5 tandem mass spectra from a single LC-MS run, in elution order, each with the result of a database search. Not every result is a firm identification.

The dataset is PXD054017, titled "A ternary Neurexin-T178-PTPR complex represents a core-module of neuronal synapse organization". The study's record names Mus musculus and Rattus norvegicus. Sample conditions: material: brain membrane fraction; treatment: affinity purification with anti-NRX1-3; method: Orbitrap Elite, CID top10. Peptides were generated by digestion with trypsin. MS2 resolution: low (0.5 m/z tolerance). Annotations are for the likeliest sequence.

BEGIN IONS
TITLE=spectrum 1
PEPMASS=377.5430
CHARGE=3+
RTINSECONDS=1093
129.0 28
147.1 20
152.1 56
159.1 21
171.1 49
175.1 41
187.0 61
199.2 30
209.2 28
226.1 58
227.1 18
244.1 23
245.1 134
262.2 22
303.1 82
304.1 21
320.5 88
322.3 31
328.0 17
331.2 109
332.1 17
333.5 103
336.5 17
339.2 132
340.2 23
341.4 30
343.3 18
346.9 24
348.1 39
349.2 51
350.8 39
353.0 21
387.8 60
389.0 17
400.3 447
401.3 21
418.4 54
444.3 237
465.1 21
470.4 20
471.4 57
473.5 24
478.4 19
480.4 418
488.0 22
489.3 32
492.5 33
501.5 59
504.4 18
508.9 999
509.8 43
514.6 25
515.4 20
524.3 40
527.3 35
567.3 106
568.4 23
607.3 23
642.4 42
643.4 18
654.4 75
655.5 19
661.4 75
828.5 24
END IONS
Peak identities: 147.1 [y1 +K] | 418.4 [y3 +DR] | 489.3 [y4 +A] | 245.1 [y4++] | 661.4 [y6 +GD] | 331.2 [y6++] | 387.8 [y7++ +I] | 444.3 [y8++ +I] | 244.1 [b2 +DK] | 470.4 [b4 +II] | 527.3 [b5 +G] | 642.4 [b6 +D] | 828.5 [b8 +AD] | 400.3 [y3-H2O] | 333.5 [y9-H2O+++] | 339.2 [b3-H2O] | 303.1 [y2 or y5++] | 643.4 [b6 M+1]
Best hit: DKIIGDADRK, very high, 99%
Precursor error: -1.7 ppm
Explained intensity: 36%

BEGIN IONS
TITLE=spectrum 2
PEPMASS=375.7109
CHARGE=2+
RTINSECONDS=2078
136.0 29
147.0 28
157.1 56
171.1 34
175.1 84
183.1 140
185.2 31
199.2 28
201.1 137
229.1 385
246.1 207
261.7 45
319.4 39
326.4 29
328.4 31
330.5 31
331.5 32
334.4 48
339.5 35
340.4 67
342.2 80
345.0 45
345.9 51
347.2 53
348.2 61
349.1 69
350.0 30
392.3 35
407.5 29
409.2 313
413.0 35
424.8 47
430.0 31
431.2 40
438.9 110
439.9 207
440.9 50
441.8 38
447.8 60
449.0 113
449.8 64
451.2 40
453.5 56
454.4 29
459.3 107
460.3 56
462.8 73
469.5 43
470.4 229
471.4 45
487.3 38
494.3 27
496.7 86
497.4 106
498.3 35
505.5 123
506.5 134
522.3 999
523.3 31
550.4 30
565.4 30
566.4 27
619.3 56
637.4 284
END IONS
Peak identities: 147.0 [y1 +K] | 246.1 [y2 +V] | 409.2 [y3 +Y] | 522.3 [y4 +L] | 229.1 [b3 +NGG] | 342.2 [b4 +L] | 619.3 [y6-NH3] | 487.3 [b5-H2O] | 201.1 [a3] | 136.0 [immonium Y] | 523.3 [y4 M+1]
Best hit: NGGLYVK, moderate, 80%

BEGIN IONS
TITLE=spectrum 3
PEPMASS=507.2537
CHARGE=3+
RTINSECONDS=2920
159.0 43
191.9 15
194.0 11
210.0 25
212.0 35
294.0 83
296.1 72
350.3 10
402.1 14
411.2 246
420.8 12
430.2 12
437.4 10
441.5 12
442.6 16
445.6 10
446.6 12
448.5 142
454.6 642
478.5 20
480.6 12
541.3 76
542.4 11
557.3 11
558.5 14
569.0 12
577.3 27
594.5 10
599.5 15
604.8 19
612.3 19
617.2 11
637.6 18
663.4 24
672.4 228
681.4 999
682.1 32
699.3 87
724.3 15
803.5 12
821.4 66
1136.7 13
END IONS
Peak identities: 821.4 [y7] | 411.2 [y7++] | 681.4 [y12++] | 159.0 [b2 +SA] | 699.3 [b7] | 672.4 [y12-H2O++] | 448.5 [y12-H2O+++] | 454.6 [y8++ or y12+++]
Best hit: SAPKPMSPSDFLDK, high, 90%
Precursor error: +0.3 ppm
Explained intensity: 77%

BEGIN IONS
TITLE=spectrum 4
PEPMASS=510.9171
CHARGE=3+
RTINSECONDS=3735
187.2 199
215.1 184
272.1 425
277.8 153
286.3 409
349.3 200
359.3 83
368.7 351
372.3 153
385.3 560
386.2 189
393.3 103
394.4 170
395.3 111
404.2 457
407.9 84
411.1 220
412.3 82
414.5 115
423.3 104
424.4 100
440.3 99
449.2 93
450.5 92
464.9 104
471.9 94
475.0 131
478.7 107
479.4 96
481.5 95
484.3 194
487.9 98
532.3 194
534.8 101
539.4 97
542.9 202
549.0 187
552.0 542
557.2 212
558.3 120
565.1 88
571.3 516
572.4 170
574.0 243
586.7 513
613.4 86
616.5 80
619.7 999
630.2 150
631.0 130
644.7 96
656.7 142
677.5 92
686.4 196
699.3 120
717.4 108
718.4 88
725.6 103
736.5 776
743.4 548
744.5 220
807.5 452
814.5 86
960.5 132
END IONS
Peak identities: 272.1 [y2 +PR] | 385.3 [y3 +L] | 571.3 [y4 +W] | 286.3 [y4++] | 686.4 [y5 +D] | 743.4 [y6 +G] | 372.3 [y6++] | 814.5 [y7 +A] | 407.9 [y7++] | 487.9 [y8++ +C(+57.02)] | 552.0 [y9++ +Q] | 644.7 [y11++ +SV] | 557.2 [b5] | 717.4 [b6 +C(+57.02)] | 359.3 [b6++] | 423.3 [b8++ +AG] | 960.5 [b9 +D] | 574.0 [b10++ +W] | 630.2 [b11++ +L] | 699.3 [b6-H2O] | 471.9 [b9-H2O++] | 215.1 [a2] | 386.2 [y3 M+1] | 572.4 [y4 M+1] | 744.5 [y6 M+1]
Best hit: ELSVQC(+57.02)AGDWLPR, very high, 99%
Precursor error: -0.1 ppm
Explained intensity: 43%

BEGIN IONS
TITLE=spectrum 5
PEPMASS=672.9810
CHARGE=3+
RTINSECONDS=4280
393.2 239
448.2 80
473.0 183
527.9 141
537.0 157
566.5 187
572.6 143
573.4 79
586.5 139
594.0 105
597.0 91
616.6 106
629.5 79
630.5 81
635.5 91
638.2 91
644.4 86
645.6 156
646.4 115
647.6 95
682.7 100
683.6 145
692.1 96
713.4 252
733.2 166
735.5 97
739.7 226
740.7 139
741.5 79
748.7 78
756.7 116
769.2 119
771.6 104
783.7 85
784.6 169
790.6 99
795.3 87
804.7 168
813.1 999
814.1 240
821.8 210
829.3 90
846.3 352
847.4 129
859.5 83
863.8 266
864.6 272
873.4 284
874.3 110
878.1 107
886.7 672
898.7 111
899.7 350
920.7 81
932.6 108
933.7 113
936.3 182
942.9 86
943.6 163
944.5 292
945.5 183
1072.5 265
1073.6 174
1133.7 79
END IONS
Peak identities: 566.5 [y4] | 713.4 [y5 +F] | 873.4 [y6 +C(+57.02)] | 944.5 [y7 +A] | 1072.5 [y8 +Q] | 537.0 [y8++] | 586.5 [y9++ +V] | 813.1 [y13++] | 886.7 [y14++ +F] | 393.2 [b3 +NMF] | 733.2 [b6 +PEN] | 846.3 [b7 +L] | 790.6 [b13++] | 847.4 [b7 M+1] | 874.3 [y6 M+1]
Best hit: NMFPENLVQAC(+57.02)FQQYK, very high, 99%
Precursor error: -1.1 ppm
Explained intensity: 40%